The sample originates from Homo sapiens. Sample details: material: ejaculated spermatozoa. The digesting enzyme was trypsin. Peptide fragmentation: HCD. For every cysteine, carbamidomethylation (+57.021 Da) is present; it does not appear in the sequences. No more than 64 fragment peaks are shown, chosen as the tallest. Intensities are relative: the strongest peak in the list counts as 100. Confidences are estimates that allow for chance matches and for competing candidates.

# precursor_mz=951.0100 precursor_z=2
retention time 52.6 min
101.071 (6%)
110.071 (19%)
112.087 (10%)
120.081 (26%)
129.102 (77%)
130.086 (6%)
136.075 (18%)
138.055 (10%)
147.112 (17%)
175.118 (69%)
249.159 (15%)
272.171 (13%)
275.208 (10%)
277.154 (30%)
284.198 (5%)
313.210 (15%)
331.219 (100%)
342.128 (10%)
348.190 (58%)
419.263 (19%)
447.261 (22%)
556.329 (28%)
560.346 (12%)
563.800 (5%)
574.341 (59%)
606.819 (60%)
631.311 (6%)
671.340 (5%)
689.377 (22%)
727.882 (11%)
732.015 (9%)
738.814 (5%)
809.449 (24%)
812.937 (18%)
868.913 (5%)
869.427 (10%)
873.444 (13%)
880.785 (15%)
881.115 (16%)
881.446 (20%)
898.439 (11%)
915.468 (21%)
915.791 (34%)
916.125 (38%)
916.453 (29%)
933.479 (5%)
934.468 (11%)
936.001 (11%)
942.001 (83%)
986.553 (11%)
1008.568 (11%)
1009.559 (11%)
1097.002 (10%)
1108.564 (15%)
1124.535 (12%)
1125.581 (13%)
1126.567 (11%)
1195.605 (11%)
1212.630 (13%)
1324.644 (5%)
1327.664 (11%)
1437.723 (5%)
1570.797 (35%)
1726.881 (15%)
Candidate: YLAVLESPIPEDKDRR [confident]
PTMs: none
Calculated mass: 1900.0054 Da
Mass error: +0.0 ppm
Backbone bonds with an ion: 11 of 15
Source protein: EF-hand domain-containing protein 1 (EFHC1, Q5JVL4)
Residues: 422-437
Protein's organism: Homo sapiens
Measured neutral mass: 1900.005 Da
Stretches of unproven order: Y1-L2, P8-I9, P10-E11, K13-D14
Ion assignments: [(112.087, "Imm-R-NH3"), (136.075, "Imm-Y"), (175.118, "y1+"), (249.159, "a2+"), (277.154, "b2+"), (284.198, "int LAV"), (313.210, "y2-H2O+"), (331.219, "y2+"), (342.128, "int PED"), (348.190, "b3+"), (419.263, "a4+"), (447.261, "b4+"), (556.329, "y4-H2O+"), (560.346, "b5+"), (574.341, "y4+"), (606.819, "y10++"), (671.340, "y11++"), (689.377, "b6+"), (727.882, "y12++"), (812.937, "y14++"), (898.439, "y7-NH3+"), (915.468, "y7+"), (942.001, "parent-H2O++"), (986.553, "b9+"), (1108.564, "y9-NH3+"), (1125.581, "y9+"), (1195.605, "y10-NH3+"), (1212.630, "b11+"), (1324.644, "y11-NH3+"), (1327.664, "b12+"), (1437.723, "y12-NH3+"), (1570.797, "b14+"), (1726.881, "b15+")]